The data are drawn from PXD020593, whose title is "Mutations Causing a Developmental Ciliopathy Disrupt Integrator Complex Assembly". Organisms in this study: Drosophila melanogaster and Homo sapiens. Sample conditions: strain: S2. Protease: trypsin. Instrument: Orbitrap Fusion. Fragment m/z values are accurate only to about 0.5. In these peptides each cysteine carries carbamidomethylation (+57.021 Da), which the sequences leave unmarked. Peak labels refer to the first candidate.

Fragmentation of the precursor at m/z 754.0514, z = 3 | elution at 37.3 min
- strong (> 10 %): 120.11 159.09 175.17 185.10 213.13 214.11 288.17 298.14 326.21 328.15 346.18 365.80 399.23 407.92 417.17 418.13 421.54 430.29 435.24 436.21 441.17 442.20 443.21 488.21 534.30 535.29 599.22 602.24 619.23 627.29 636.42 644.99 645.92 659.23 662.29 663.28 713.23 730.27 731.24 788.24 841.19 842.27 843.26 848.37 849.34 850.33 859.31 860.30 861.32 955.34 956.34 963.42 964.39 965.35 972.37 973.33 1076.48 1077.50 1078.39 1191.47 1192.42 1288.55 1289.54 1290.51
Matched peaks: 175.17 y1 | 288.17 y2 | 435.24 y3 | 534.30 y4 | 662.29 y5 | 848.37 y6 | 963.42 y7 | 1076.48 y8 | 1191.47 y9 | 1288.55 y10 | 644.99 y10++ | 417.17 b4 | 488.21 b5 | 602.24 b6 | 730.27 b7 | 365.80 b7++ | 859.31 b8 | 430.29 b8++ | 972.37 b9 | 298.14 b3-H2O | 713.23 b7-NH3 | 842.27 b8-NH3 | 955.34 b9-NH3 | 120.11 imm. F | 159.09 imm. W | 436.21 y3 isotope | 663.28 y5 isotope | 731.24 b7 isotope | 843.26 b8-NH3 isotope | 860.30 b8 isotope | 956.34 b9-NH3 isotope | 1077.50 y8 isotope | 1289.54 y10 isotope
Call: APFTANQEIPDLDWQVFLR (0.99)
PTMs: none
Formula: C105H154N26O30
Precursor mass error: -0.0 ppm
Bond coverage: 15 of 18
Species: Drosophila melanogaster
Observed mass: 2259.132 Da
Residues whose order the peaks leave open: A1-T4